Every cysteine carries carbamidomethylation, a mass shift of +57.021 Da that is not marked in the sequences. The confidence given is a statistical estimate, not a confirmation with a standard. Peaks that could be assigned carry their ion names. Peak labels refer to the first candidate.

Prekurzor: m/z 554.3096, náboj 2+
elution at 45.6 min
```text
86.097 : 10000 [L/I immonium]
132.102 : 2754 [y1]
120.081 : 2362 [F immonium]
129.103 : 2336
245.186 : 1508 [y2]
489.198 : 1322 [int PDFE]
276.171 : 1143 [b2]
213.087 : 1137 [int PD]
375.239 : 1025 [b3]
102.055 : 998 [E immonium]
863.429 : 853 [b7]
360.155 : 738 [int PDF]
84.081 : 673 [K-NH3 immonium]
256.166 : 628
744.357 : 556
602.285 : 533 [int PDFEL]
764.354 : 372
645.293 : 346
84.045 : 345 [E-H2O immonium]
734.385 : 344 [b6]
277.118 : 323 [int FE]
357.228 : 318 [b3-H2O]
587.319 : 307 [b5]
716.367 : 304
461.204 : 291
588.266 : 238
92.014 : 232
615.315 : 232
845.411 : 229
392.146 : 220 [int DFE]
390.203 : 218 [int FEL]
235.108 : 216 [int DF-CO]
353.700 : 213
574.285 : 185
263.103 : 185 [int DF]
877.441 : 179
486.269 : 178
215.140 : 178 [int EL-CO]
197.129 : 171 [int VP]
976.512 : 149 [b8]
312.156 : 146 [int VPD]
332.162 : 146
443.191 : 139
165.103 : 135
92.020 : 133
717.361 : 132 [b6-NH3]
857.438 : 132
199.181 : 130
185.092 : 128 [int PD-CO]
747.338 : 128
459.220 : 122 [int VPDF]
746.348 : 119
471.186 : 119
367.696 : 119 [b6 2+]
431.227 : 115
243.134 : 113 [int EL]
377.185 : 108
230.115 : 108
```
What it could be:
  FKVPDFELL (prob. 99%)
Precursor mass error: +3.1 ppm; Intensity explained: 78%; Observed mass: 1106.605 Da; Termini: one end was not made by the enzyme

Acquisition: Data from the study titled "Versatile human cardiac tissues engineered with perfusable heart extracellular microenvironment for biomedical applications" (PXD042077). Taxon: Sus scrofa domesticus. Digested with trypsin. Which instrument and fragmentation? Q Exactive HF and HCD.